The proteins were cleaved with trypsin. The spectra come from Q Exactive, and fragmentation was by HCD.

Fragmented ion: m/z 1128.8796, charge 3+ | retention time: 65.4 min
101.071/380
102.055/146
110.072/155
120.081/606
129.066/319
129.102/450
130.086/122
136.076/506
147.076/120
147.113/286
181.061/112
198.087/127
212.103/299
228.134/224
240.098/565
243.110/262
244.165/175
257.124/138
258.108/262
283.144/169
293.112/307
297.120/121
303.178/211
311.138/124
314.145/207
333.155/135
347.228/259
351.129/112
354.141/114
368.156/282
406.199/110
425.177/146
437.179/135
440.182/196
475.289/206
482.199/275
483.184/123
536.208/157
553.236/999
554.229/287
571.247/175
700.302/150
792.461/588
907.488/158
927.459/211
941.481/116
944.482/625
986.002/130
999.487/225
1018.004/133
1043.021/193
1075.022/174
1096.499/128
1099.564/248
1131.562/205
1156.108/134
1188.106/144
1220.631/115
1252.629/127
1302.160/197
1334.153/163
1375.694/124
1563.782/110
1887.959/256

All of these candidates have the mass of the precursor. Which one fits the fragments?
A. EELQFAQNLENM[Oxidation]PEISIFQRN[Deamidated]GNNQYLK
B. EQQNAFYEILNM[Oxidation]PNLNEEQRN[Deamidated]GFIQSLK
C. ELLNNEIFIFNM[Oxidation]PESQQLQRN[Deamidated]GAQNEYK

(B)
Number of matched b and y ions: 3 for A, 16 for B and 1 for C.

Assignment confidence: very strong
What each peak is:
* 147.113 = y1
* 347.228 = y3
* 475.289 = y4
* 792.461 = y7
* 907.488 = y8
* 1563.782 = y13
* 1887.959 = y16
* 944.482 = y16 2+
* 1018.004 = y17 2+
* 1075.022 = y18 2+
* 1131.562 = y19 2+
* 1188.106 = y20 2+
* 1252.629 = y21 2+
* 1334.153 = y22 2+
* 258.108 = b2
* 571.247 = b5
* 129.102 = y1-H2O
* 130.086 = y1-NH3
* 986.002 = y17-CH4SO 2+
* 1043.021 = y18-CH4SO 2+
* 1099.564 = y19-CH4SO 2+
* 1156.108 = y20-CH4SO 2+
* 1220.631 = y21-CH4SO 2+
* 1302.160 = y22-CH4SO 2+
* 240.098 = b2-H2O
* 368.156 = b3-H2O
* 482.199 = b4-H2O
* 483.184 = b4-NH3
* 553.236 = b5-H2O
* 700.302 = b6-H2O
* 102.055 = a1
* 212.103 = int(PN)
* 228.134 = int(LN)
* 243.110 = int(QN)
* 257.124 = int(QQ)
* 283.144 = int(FY-CO)
* 293.112 = int(YE)
* 311.138 = int(FY)
* 314.145 = int(QNA)
* 333.155 = int(NAF)
* 406.199 = int(YEI)
* 440.182 = int(FYE)
* 101.071 = imm(Q)
* 120.081 = imm(F)
* 136.076 = imm(Y)